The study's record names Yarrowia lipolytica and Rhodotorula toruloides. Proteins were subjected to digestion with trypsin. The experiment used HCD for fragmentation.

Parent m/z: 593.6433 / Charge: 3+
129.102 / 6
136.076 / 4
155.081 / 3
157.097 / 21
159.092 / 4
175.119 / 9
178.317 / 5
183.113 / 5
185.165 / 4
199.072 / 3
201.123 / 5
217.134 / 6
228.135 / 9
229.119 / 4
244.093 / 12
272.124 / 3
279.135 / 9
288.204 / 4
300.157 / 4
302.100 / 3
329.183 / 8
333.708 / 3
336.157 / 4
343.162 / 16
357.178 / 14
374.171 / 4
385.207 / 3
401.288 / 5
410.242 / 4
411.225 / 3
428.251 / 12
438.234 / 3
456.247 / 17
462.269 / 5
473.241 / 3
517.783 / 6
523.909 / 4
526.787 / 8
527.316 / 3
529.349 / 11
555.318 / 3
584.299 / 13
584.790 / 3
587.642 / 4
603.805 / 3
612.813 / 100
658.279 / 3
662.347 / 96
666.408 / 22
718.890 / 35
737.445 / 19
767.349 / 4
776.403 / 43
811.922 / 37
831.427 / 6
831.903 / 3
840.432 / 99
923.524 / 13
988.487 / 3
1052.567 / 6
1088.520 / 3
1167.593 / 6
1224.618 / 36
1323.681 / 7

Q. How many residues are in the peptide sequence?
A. 16 residues long.

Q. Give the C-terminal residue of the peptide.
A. R (arginine).

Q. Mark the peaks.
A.
129.102	a2
157.097	b2
159.092	immonium W
175.119	y1
201.123	int DL-CO
228.135	b3
229.119	int DL
244.093	int GAD
272.124	int VGD
288.204	y2
300.157	int ADL
302.100	int GDE
333.708	y5^2
343.162	b4
357.178	int GADL
385.207	int DLVG
401.288	y3
428.251	a5
438.234	b5-H2O
456.247	b5
462.269	y7^2
517.783	y8-H2O^2
526.787	y8^2
529.349	y4
555.318	b6
584.299	y9^2
587.642	precursor-H2O^3
603.805	y10-H2O^2
612.813	y10^2
662.347	y11^2
666.408	y5
718.890	y12^2
737.445	y6
776.403	y13^2
811.922	y14^2
831.427	y15-H2O^2
840.432	y15^2
923.524	y7
1052.567	y8
1167.593	y9
1224.618	y10
1323.681	y11

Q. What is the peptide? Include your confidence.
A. VGADLVGDEWAHQIIR
Estimated confidence: firm, 99%